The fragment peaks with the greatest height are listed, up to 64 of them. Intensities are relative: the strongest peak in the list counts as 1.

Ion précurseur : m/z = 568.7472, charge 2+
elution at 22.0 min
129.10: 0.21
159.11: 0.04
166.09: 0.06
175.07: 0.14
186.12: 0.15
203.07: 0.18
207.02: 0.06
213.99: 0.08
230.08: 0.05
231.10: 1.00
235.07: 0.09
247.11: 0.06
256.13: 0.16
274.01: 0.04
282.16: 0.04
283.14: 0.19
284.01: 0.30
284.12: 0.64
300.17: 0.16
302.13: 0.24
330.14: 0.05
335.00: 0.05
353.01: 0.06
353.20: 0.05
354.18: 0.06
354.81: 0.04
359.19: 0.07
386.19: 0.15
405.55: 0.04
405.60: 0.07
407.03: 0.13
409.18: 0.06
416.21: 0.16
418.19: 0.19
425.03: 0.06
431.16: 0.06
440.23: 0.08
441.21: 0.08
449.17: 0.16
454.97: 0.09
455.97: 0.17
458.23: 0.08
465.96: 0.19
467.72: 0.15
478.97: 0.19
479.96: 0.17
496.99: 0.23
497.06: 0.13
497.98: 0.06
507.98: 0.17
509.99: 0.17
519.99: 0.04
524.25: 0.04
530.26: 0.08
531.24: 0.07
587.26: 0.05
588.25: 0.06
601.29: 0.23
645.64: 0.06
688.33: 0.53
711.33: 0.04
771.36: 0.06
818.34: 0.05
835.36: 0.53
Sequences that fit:
  DSVM(+15.99)SANGKPD (99%)
Modified residues: oxidation on M4
Calculated monoisotopic mass: 1135.4816 Da
Cleavages seen: 8 of 10
Protein: Large ribosomal subunit protein uL10m (MRPL10, Q7Z7H8)
Protein positions: 244-254
Stretches of unproven order: D1-S2, P10-D11
Interpreted peaks: {"y2": 231.10, "b3-H2O": 284.12, "y8": 835.36, "y7": 688.33, "b3": 302.13, "y6": 601.29, "y8 2+": 418.19, "b2": 203.07, "y4": 416.21, "b4": 449.17, "internal NGK": 300.17, "internal GK": 186.12, "y9 2+": 467.72, "a2": 175.07, "internal M(+15.99)S": 235.07, "y5": 530.26, "y3": 359.19, "y8-H2O 2+": 409.18, "y8-CH4SO": 771.36, "b4-H2O": 431.16, "internal VM(+15.99)": 247.11, "y8-NH3": 818.34, "internal SANG": 330.14}

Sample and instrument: The material is from Homo sapiens. The data were collected using HCD fragmentation.